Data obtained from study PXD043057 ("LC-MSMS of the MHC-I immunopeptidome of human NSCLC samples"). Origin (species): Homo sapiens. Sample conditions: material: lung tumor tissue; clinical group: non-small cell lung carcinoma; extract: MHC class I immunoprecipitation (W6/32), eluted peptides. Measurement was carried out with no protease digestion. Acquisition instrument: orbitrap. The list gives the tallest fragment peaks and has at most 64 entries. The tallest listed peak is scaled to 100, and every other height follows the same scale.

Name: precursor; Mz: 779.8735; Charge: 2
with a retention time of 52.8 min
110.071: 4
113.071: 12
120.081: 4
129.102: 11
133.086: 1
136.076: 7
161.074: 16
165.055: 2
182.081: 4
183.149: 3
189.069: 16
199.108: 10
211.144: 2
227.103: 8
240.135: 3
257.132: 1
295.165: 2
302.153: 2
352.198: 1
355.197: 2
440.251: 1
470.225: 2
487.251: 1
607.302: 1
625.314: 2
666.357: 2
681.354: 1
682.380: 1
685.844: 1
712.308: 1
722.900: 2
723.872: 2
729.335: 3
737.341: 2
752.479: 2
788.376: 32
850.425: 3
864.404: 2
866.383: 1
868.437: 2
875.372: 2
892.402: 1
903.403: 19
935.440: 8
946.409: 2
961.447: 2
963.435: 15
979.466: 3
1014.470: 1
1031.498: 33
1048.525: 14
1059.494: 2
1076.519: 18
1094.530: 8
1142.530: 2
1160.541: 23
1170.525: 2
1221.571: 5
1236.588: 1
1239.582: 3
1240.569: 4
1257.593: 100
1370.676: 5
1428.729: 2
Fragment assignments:
ion	m/z
y(1) +Y	182.081
y(2) +L	295.165
y(6)	788.376
y(7) +D	903.403
y(8) +K	1031.498
y(9) +E	1160.541
y(10) +P	1257.593
y(11) +L	1370.676
y(11)(2+)	685.844
b(2) +GM	189.069
b(3) +L	302.153
y(8)-17	1014.470
y(9)-18	1142.530
y(10)-18	1239.582
y(10)-17	1240.569
a(2)	161.074
int. LP-28	183.149
int. PE-28	199.108
int. LP	211.144
int. PE	227.103
int. PEK	355.197
int. PEKD	470.225
int. PEKDCR	729.335
imm(Y)	136.076
Shortlist:
  GMLPEKDCRYALY [secure, 99%]
Precursor mass error: +0.3 ppm | Intensity explained: 67% | Bonds covered: 8 of 12 | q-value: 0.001 | Protein: Destrin (DSTN, P60981) | Residues: 73-85 | Taxon: Homo sapiens | Measured neutral mass: 1557.732 Da | Stretches of unproven order: G1-M2, C8-A11